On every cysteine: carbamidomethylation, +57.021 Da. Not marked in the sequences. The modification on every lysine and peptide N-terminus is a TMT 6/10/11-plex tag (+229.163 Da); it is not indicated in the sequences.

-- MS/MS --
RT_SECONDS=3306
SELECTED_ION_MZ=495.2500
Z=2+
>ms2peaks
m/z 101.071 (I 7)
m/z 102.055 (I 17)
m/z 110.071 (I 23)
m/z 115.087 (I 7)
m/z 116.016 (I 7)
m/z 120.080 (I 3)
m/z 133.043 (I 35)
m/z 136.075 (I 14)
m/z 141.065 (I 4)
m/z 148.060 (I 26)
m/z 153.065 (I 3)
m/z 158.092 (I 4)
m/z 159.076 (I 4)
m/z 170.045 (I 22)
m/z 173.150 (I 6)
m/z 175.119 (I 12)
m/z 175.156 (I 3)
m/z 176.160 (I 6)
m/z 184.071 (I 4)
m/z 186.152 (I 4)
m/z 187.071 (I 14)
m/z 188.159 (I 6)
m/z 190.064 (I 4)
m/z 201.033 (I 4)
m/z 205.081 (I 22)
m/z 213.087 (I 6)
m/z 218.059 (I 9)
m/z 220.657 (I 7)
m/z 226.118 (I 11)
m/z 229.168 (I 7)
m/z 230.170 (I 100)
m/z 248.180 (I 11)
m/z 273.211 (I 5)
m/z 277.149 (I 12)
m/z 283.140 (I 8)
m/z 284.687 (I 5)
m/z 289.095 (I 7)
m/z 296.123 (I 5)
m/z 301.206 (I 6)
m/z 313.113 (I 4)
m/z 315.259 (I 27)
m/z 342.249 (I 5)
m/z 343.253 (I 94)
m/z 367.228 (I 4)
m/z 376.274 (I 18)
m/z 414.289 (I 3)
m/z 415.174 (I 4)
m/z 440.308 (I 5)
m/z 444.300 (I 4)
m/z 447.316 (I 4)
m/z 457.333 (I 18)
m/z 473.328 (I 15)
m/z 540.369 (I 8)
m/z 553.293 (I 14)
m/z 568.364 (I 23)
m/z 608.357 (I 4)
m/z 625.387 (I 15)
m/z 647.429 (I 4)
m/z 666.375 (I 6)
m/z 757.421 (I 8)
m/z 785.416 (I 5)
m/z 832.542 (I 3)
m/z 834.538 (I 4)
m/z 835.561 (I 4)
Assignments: 148.060 [y(1)]; 205.081 [y(2)]; 343.253 [b(1)]; 440.308 [b(2)]; 568.364 [b(3)]; 625.387 [b(4)]; 785.416 [b(5)]; 187.071 [y(2)-H2O]; 608.357 [b(4)-NH3]; 315.259 [a(1)]; 540.369 [a(3)]; 757.421 [a(5)]; 283.140 [PQG internal]; 101.071 [imm. Q]; 102.055 [imm. E]; 133.043 [imm. C(cam)]; 230.170 [whole tag]
Assignment: LPQGCGE
How sure: 98%
Modifications: only the fixed ones | Calculated mass: 988.4851 Da | Precursor error: +0.4 ppm | Share of listed intensity explained: 54% | Bonds covered: 6 of 6 | Protein's organism: Bos taurus | Precursor neutral mass: 988.485 Da | Specificity: one end was not made by the enzyme

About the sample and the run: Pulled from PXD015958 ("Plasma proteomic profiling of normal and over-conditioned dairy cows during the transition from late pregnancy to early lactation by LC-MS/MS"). The biological material was derived from Bos taurus. Experimental condition: strain: Holstein; material: blood plasma. For digestion, trypsin was used. The measurements were made on Q Exactive Plus.